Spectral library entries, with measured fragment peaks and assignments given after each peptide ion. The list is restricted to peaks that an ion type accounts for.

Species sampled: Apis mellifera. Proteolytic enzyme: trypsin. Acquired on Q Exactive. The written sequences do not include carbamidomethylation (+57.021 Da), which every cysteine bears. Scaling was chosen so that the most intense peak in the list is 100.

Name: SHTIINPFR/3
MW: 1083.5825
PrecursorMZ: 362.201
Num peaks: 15
110.071 16 imm(H)
120.081 19 imm(F)
158.092 8 y1-NH3
175.119 45 y1
225.098 44 b2
305.161 3 y2-NH3
308.134 52 b3-H2O
322.187 26 y2
326.145 49 b3
402.216 13 y3-NH3
411.231 4 a4
419.240 100 y3
421.217 34 b4-H2O
439.231 21 b4
533.283 14 y4
ID confidence: 0.99